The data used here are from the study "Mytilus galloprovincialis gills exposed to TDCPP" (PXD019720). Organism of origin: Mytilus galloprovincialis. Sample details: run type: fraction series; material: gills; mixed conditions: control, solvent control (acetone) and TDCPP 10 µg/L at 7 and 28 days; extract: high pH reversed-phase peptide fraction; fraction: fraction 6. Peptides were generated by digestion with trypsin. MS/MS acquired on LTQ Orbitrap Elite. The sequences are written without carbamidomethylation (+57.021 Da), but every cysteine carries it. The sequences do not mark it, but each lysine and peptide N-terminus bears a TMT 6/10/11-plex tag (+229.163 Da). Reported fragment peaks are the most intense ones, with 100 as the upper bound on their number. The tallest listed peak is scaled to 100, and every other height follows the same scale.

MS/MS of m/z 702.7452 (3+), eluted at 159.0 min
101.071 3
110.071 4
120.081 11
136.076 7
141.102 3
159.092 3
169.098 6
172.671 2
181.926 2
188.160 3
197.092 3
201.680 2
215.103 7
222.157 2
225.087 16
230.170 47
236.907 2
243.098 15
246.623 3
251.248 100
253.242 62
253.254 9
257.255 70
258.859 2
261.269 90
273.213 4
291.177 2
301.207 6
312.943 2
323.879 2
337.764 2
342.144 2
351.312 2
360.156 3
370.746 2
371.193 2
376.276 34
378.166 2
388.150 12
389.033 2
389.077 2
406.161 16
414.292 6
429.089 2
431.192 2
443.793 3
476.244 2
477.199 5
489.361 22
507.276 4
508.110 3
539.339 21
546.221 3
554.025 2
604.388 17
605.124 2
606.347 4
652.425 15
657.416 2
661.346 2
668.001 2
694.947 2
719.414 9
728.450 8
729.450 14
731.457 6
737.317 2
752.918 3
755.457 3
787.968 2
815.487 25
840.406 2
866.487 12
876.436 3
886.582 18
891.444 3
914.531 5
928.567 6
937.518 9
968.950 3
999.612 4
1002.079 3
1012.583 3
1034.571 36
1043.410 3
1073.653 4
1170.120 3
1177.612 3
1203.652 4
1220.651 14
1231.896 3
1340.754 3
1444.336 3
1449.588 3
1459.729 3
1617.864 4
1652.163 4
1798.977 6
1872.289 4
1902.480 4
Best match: ALKDWPAFDDLK
Estimated confidence: 0.99
PTMs: only the fixed ones
Calculated monoisotopic mass: 2105.2130 Da
Share of listed intensity explained: 28%
Source protein: Dynein heavy chain, axonemal (MGAL_10B002493, A0A8B6FN07)
Taxon: Mytilus galloprovincialis
Matched peaks:
120.08 → imm(F)
159.09 → imm(W)
230.17 → whole tag
273.21 → a1
301.21 → b1
376.28 → y1
414.29 → b2
431.19 → int PAFD
443.79 → b4^2
489.36 → y2
546.22 → int PAFDD
604.39 → y3
719.41 → y4
866.49 → y5
886.58 → b4
937.52 → y6
1034.57 → y7
1220.65 → y8
1617.86 → b10